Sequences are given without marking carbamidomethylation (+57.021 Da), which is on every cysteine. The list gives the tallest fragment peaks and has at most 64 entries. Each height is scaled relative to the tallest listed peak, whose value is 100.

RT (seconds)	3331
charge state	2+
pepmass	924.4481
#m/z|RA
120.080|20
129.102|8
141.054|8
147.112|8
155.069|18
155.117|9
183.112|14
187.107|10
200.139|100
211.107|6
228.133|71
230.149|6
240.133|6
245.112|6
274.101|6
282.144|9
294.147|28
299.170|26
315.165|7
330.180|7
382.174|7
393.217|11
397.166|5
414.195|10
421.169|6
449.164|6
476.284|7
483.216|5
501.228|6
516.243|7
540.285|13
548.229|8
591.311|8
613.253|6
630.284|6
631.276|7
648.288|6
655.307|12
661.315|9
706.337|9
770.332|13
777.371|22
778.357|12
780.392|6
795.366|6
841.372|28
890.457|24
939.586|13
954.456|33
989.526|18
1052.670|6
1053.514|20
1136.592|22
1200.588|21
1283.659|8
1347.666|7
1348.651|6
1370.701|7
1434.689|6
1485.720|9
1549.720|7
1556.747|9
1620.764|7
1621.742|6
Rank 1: NLADSFFVIADDFVM(ox)K (confident, 99%)
Mods: oxidation on M15
Calculated mass: 1846.8811 Da
Error: +0.3 ppm
Intensity explained: 81%
Cleavages seen: 14 of 15
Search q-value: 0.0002
Precursor neutral mass: 1846.882 Da
Explained peaks: y1+ at 147.112; y2+ at 294.147; y3+ at 393.217; y4+ at 540.285; y5+ at 655.307; y6+ at 770.332; y7+ at 841.372; y8+ at 954.456; y9+ at 1053.514; y10+ at 1200.588; y11+ at 1347.666; y12+ at 1434.689; y13+ at 1549.720; y14+ at 1620.764; b2+ at 228.133; b3+ at 299.170; b4+ at 414.195; b5+ at 501.228; b6+ at 648.288; b7+ at 795.366; y1-H2O+ at 129.102; y2-CH4SO+ at 230.149; y4-CH4SO+ at 476.284; y5-CH4SO+ at 591.311; y6-CH4SO+ at 706.337; y7-CH4SO+ at 777.371; y8-CH4SO+ at 890.457; y9-CH4SO+ at 989.526; y10-CH4SO+ at 1136.592; y11-CH4SO+ at 1283.659; y12-CH4SO+ at 1370.701; y13-CH4SO+ at 1485.720; y14-CH4SO+ at 1556.747; b2-NH3+ at 211.107; b3-NH3+ at 282.144; b4-NH3+ at 397.166; b5-H2O+ at 483.216; b6-H2O+ at 630.284; b6-NH3+ at 631.276; a2+ at 200.139; ADS internal at 274.101; SFF internal at 382.174; ADSF internal at 421.169; ADDF internal at 449.164; imm F at 120.080

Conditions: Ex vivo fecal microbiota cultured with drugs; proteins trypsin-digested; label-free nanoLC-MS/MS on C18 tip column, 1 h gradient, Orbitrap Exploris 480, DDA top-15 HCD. The sample: organism: human gut metagenome; material: feces (ex vivo cultured gut microbiota). Enzyme used for proteolysis: trypsin. These are HCD spectra acquired on Orbitrap Exploris 480.